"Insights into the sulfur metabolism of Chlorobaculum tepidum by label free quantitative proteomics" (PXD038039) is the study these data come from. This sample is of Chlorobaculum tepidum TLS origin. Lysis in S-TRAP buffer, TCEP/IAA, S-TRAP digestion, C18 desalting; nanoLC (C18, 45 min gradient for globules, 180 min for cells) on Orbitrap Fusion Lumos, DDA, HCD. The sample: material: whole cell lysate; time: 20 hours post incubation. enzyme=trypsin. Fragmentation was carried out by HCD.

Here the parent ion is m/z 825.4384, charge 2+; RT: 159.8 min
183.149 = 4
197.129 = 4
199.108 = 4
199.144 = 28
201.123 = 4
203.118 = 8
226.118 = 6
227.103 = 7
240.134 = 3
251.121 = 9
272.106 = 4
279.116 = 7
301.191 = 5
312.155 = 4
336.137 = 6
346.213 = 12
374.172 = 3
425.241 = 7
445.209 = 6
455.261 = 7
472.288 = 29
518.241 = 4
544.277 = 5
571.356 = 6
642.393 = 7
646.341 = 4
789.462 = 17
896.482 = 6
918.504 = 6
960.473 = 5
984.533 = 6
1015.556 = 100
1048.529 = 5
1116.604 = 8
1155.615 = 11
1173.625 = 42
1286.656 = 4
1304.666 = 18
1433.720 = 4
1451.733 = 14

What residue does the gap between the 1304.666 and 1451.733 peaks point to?
The gap comes to 147.067. The residue that fits is phenylalanine (F), residue mass 147.068.

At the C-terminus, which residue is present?
It is arginine (R).

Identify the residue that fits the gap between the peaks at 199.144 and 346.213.
A residue mass of 147.068, that of phenylalanine (F), matches the observed gap of 147.069.

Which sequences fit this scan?
* VVFMGTPEFAVPSLR: 99%

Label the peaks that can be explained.
y4 at 472.288, y5 at 571.356, y6 at 642.393, y7 at 789.462, y8 at 918.504, y9 at 1015.556, y10 at 1116.604, y11 at 1173.625, y12 at 1304.666, y13 at 1451.733, b2 at 199.144, b3 at 346.213, y4-NH3 at 455.261, y11-H2O at 1155.615, y12-H2O at 1286.656, y13-H2O at 1433.720, internal-VP at 197.129, internal-TP at 199.108, internal-SL at 201.123, internal-PE at 227.103, internal-FM-CO at 251.121, internal-FM at 279.116, internal-FMG at 336.137, internal-PEF at 374.172, internal-PEFA at 445.209, internal-PEFAV at 544.277

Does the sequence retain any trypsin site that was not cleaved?
Count: 0.